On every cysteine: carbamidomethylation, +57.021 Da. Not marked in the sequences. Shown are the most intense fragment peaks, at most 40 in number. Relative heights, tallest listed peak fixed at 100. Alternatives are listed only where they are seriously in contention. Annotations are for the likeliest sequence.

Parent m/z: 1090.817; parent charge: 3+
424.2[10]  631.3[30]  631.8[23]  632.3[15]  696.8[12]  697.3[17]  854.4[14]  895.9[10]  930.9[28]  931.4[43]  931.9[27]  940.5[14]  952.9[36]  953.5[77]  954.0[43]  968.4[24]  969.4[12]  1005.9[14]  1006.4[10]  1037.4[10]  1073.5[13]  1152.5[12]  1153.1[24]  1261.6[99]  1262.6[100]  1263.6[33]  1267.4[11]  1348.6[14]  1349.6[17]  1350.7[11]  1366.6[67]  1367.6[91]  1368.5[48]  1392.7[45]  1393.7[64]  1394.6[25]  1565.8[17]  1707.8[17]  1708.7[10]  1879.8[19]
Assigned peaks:
- y12, 1261.6
- y12++, 631.3
- y13, 1392.7
- y13++, 696.8
- y19++, 952.9
- b8, 968.4
- b10, 1152.5
- b11, 1267.4
- b12, 1366.6
- b19++, 1005.9
- b12-H2O, 1348.6
- b12-NH3, 1349.6
- b18-H2O++, 930.9
- a9, 1037.4
- b8 isotope, 969.4
- b12-NH3 isotope, 1350.7
First choice: CTGLFQTCPSDVPSGVTAMPQCALQDASGSK
Probability: 60%
Precursor neutral mass: 3269.429 Da

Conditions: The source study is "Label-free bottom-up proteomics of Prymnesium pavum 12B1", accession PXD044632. Material from Prymnesium parvum was analysed. Recorded for this sample: strain: 12B1; material: lyophilized cell pellet; extract: tryptic peptides (urea/SDS lysate). The peptides come from proteins digested with trypsin. Instrument used: Orbitrap Fusion. Fragmentation used: CID. The fragment scans are low resolution (about ±0.5 m/z).